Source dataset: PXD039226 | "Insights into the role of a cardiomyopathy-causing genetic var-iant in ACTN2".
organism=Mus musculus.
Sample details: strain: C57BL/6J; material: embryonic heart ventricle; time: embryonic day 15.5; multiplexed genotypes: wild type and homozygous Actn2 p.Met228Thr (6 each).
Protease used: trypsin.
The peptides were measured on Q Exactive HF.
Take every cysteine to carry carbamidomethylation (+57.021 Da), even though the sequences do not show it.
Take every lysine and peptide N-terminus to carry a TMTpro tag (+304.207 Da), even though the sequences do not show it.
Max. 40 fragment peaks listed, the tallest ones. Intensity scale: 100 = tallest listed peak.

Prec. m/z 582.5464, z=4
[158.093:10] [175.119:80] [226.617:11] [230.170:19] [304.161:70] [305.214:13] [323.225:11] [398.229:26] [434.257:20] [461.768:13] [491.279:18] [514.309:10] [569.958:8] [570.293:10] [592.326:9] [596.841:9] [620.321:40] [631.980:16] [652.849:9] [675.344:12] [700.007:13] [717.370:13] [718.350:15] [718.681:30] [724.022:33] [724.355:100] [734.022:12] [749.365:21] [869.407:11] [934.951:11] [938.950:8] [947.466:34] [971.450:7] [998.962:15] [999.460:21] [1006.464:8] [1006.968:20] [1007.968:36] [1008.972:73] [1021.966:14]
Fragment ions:
158.093,y1-NH3
175.119,y1
304.161,y2
305.214,tag ion
398.229,y7+++
434.257,b1
461.768,y5++
491.279,b2
569.958,y11+++
570.293,y11+++ M+1
592.326,a3
596.841,y7++
620.321,b3
631.980,y13+++
652.849,y8-NH3++
675.344,b12+++
717.370,y9-NH3++
749.365,b4
938.950,y13-NH3++
947.466,y13++
1006.464,b6
Peptide candidates:
1. EGEEQEENRGKEER (prob. 99%)
PTMs: only the fixed ones; Chemical formula: C82[13C]14H157N25[15N]4O37; Monoisotopic mass: 2326.1646 Da; Matched intensity: 49%; From protein: DNA (cytosine-5)-methyltransferase 3A (Dnmt3a, O88508); Residues: 22-35; Neutral mass: 2326.156 Da; Residues the ladder does not order: Q5-E6, N8-R9, G10-E12